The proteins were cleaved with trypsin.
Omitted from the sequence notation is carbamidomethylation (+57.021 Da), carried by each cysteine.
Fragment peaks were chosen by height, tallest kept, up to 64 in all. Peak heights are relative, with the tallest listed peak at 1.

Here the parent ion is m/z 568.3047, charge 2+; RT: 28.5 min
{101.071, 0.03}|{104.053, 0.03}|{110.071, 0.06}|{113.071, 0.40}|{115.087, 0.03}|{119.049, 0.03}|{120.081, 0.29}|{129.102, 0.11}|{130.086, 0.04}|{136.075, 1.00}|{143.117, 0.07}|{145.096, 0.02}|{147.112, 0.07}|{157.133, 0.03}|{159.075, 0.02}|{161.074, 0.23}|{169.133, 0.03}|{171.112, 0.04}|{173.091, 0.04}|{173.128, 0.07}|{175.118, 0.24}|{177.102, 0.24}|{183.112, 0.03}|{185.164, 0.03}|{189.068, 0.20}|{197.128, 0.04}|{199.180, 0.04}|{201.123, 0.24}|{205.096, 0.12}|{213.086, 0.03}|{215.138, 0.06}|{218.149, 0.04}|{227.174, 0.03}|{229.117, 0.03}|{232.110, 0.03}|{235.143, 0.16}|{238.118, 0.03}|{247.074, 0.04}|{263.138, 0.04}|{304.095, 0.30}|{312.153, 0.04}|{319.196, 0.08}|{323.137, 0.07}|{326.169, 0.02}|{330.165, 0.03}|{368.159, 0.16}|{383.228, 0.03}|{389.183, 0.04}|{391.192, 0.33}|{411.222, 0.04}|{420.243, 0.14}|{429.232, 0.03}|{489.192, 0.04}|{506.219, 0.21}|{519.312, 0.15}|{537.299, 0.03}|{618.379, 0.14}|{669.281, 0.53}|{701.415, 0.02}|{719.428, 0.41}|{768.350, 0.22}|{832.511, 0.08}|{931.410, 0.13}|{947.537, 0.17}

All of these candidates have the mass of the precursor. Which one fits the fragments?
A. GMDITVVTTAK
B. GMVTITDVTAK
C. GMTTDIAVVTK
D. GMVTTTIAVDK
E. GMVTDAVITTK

A
Count the b and y ions that match: 11 for A, 6 for B, 3 for C, 4 for D and 4 for E.

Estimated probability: 99%
Assigned peaks: imm(M) at 104.053, y1-H2O at 129.102, y1-NH3 at 130.086, y1 at 147.112, a2 at 161.074, b2 at 189.068, y2-NH3 at 201.123, y2 at 218.149, b3 at 304.095, internal-DIT-H2O at 312.153, y3 at 319.196, internal-DIT at 330.165, y4 at 420.243, internal-DITV at 429.232, y5 at 519.312, y6 at 618.379, y7-H2O at 701.415, y7 at 719.428, y8 at 832.511, y9 at 947.537